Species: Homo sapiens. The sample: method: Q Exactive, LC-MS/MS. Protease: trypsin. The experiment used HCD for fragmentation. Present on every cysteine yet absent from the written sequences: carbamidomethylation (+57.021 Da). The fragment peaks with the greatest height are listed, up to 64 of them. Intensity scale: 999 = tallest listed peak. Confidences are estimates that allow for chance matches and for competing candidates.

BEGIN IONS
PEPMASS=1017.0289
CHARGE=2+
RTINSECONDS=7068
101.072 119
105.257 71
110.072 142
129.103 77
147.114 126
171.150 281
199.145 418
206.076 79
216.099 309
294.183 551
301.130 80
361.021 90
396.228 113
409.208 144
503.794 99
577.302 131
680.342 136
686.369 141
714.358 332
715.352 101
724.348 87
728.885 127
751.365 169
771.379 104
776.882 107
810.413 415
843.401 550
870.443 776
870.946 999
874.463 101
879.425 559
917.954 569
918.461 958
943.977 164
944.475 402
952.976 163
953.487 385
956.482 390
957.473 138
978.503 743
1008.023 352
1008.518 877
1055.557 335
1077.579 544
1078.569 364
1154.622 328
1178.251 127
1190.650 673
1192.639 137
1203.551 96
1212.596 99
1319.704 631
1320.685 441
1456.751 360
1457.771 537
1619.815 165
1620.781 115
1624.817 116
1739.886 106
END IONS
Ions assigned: b15++ isotope at 870.946 | y15++ isotope at 918.461 | precursor-NH3++ at 1008.518 | b15++ at 870.443 | y8 at 978.503 | y10 at 1190.650 | y11 at 1319.704 | y15++ at 917.954 | y7 at 879.425 | y2 at 294.183 | b7 at 843.401 | y9 at 1077.579 | b2 at 199.145 | y13++ at 810.413 | b8 at 956.482 | y12 at 1456.751 | precursor-H2O++ at 1008.023 | b9 at 1055.557 | b6 at 714.358 | b10 at 1154.622 | internal SQ at 216.099 | a2 at 171.150 | y6 at 751.365 | y13 at 1619.815 | b16++ at 943.977 | y3 at 409.208 | immonium H at 110.072 | y5 at 680.342 | b5 at 577.302 | y12++ at 728.885 | y1 at 147.114 | immonium Q at 101.072 | b14 at 1624.817 | b4-H2O at 396.228 | b15 at 1739.886 | internal YH at 301.130 | y1-H2O at 129.103
Rank 1: VVSQYHELVVQARDDFK
Confidence: 99%
Lower-ranked matches: nothing close
Monoisotopic mass: 2032.0378 Da
Error: +2.7 ppm
Cleavages seen: 13 of 16
Observed mass: 2032.043 Da